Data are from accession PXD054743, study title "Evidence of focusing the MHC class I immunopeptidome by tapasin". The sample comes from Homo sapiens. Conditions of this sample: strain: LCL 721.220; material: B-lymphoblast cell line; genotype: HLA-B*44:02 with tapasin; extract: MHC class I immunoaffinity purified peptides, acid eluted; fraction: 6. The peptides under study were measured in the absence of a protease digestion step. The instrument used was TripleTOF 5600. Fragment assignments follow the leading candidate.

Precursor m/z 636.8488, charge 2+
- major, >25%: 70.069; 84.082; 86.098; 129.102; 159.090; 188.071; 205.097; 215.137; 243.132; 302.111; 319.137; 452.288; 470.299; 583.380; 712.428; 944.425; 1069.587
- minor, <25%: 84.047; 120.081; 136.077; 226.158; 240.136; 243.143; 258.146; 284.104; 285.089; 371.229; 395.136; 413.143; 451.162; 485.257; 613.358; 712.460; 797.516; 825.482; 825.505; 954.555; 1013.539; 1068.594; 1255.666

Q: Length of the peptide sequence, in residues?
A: Residues: 10.

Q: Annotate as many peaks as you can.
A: 205.097 [y1 +W] | 319.137 [y2 +N] | 243.132 [b2 +LE] | 371.229 [b3 +K] | 470.299 [b4 +V] | 583.380 [b5 +I] | 712.428 [b6 +E] | 825.505 [b7 +L] | 954.555 [b8 +E] | 1068.594 [b9 +N] | 302.111 [y2-NH3] | 1013.539 [y8-NH3] | 452.288 [b4-H2O] | 215.137 [a2] | 797.516 [a7] | 240.136 [internal-EK-H2O] | 258.146 [internal-EK] | 485.257 [internal-IELE] | 84.082 [imm(K-NH3)] | 86.098 [imm(L/I)] | 159.090 [imm(W)]

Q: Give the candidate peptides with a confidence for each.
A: LEKVIELENW, probability 0.99

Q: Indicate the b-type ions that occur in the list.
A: b2, b3, b4, b5, b6, b7, b8 and b9.

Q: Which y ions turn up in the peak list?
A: y1 and y2.

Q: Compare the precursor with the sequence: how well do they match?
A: Using the theoretical m/z of 636.8454, one obtains an error of +5.4 ppm.